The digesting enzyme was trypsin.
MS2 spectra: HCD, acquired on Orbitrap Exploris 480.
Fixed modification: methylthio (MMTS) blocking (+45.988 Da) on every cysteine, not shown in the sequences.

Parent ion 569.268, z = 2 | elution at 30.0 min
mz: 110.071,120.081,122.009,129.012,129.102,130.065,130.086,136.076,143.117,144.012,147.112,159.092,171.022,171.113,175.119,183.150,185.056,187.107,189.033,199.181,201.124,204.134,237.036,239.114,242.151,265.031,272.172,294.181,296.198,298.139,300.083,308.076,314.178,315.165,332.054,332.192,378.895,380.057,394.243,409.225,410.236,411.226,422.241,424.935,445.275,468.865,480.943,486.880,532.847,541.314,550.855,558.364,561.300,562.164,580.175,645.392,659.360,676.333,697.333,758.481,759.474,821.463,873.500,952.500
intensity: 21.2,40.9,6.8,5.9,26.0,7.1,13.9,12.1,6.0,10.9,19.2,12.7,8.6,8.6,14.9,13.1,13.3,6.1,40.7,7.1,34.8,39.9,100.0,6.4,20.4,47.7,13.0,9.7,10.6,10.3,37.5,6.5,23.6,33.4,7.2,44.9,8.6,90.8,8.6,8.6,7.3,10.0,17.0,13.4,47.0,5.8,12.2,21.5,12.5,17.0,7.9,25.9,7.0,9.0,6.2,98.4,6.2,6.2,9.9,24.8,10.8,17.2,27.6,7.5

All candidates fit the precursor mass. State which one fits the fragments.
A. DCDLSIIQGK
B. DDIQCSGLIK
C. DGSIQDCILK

A fits best. Matched fragment ions of the b and y series: 11 for A, 1 for B and 1 for C.

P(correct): 99%
Peak annotations: y1-H2O 129.102, y1-NH3 130.086, y1 147.112, y2-NH3 187.107, int LS 201.124, y2 204.134, a2 237.036, int IQ 242.151, b2 265.031, y3-NH3 315.165, y3 332.192, b3 380.057, y4 445.275, y5 558.364, b5-H2O 562.164, b5 580.175, y6 645.392, y7 758.481, y8 873.500